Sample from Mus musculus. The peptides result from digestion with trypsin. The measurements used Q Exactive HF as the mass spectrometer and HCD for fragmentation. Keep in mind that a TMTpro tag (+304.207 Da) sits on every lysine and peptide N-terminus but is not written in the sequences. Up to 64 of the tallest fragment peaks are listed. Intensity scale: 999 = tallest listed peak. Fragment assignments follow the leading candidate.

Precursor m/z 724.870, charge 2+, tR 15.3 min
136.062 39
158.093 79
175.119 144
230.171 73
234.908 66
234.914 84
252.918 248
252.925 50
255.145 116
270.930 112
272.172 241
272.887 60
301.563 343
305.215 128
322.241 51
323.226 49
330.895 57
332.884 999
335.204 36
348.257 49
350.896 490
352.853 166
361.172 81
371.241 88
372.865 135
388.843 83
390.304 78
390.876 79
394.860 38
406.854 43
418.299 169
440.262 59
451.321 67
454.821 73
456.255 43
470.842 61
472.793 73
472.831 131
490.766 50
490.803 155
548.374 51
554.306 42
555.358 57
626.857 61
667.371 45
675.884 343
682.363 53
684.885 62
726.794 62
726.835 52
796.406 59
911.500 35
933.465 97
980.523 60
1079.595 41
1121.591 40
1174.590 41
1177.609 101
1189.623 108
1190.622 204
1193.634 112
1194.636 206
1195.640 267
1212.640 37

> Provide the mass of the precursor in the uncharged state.
That works out to 1447.725 Da: (m/z − 1.00728) × 2.

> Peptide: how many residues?
Length: 9 residues.

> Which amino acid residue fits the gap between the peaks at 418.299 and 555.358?
Observed 137.059, residue mass 137.059, matched to histidine (H).

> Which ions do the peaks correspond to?
158.093 y1-NH3, 175.119 y1, 255.145 y2-NH3, 272.172 y2, 305.215 whole tag, 371.241 y3, 390.304 a1, 418.299 b1, 440.262 y4-H3PO4, 456.255 b5++, 490.766 b6-H3PO4++, 554.306 y5-H3PO4, 555.358 b2, 675.884 precursor-H3PO4++, 682.363 y6-H3PO4, 796.406 y7-H3PO4, 911.500 b5, 933.465 y8-H3PO4, 980.523 b6-H3PO4, 1079.595 b7-H3PO4

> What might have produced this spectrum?
LHNQNS(+79.97)VPR
Match probability: 99%
Not ruled out: none in contention

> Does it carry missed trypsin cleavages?
No.

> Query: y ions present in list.
y1, y2 and y3.

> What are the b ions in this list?
b1, b2 and b5.